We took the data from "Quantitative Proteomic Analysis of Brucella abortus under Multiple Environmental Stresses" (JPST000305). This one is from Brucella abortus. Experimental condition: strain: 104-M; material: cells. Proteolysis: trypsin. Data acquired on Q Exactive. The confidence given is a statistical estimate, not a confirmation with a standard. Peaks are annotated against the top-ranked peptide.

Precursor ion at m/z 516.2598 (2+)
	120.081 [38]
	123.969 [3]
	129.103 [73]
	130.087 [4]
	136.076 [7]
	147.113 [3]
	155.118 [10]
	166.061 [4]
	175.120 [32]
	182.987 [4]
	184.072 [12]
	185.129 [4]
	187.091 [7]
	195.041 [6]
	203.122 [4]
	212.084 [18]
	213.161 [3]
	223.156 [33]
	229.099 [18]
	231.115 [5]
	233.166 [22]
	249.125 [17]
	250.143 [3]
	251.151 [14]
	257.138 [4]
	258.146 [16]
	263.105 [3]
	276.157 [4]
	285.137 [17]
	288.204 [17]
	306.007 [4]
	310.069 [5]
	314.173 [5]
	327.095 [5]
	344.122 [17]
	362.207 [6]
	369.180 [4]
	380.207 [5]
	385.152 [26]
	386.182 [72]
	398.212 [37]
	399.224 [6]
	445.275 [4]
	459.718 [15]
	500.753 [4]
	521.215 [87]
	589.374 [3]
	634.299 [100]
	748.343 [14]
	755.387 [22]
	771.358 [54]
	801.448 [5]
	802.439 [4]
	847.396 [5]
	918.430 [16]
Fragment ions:
- y(1), 175.120
- y(4), 521.215
- y(5), 634.299
- y(6), 771.358
- y(6) 2+, 386.182
- y(7), 918.430
- y(7) 2+, 459.718
- b(3)-H2O, 380.207
- a(2), 233.166
- int HI-CO, 223.156
- int HI, 251.151
- int FH-CO, 257.138
- int FH, 285.137
- immonium F, 120.081
Matches:
- IFHIGC[Carbamidomethyl]ER, 0.99
Modifications: carbamidomethylation on C6
Chemical formula: C45H70N14O12S
Error: +3.1 ppm
Intensity explained: 55%
Protein match: Hydrolase, haloacid dehalogenase-like family (BruAb2_0194, Q579P6)
Position in protein: 97-104
Protein's organism: Brucella abortus
Neutral mass: 1030.505 Da